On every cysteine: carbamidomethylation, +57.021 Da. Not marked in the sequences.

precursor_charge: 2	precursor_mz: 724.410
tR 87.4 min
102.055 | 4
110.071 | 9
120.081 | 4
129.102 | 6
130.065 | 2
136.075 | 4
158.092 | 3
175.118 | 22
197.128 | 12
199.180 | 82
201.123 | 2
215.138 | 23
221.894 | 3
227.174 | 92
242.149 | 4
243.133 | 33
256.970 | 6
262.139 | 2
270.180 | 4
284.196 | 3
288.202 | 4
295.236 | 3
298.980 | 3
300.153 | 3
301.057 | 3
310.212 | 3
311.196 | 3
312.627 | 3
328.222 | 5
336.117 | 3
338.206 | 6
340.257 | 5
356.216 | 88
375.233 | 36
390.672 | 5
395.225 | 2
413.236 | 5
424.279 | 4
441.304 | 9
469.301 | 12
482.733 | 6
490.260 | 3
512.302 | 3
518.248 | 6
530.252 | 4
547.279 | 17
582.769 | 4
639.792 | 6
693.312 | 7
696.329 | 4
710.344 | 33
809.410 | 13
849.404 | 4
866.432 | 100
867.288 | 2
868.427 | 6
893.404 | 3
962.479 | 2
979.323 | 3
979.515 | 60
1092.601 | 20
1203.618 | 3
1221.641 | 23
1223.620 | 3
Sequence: LLEIIGVYGDSLR (prob. 0.99)
PTMs: none | Chemical formula: C66H110N16O20 | Monoisotopic mass: 1446.8082 Da | Explained intensity: 84% | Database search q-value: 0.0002 | Protein match: Cyanate hydratase (cynS, A0A0K2GAS4) | Organism: Nitrospira moscoviensis
Labelled peaks: 866.432: y_8, 227.174: b_2, 356.216: b_3, 199.180: a_2, 979.515: y_9, 375.233: y_3, 710.344: y_6, 243.133: int(LE), 1221.641: y_11, 215.138: int(LE-28), 175.118: y_1, 1092.601: y_10, 547.279: y_5, 809.410: y_7, 469.301: b_4, 441.304: a_4, 693.312: y_6-17, 338.206: b_3-18, 413.236: int(EIIG), 328.222: a_3, 136.075: imm. Y, 288.202: y_2, 270.180: int(IGV), 849.404: y_8-17, 102.055: imm. E, 530.252: y_5-17, 158.092: y_1-17, 284.196: int(IIG), 490.260: y_4, 336.117: int(YGD), 201.123: int(SL)

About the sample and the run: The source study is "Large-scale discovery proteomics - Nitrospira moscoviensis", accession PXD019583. Taxon: Nitrospira moscoviensis. Conditions of this sample: run type: fraction series; strain: M-1; genome: NZ_CP011801.1; material: cells; medium: NOB mineral salts medium with nitrite; setting: membrane bioreactor, steady state; extract: soluble protein fraction, high pH reversed-phase fractionated; fraction: high pH fraction 7. Proteolysis: trypsin. Which instrument? Q Exactive.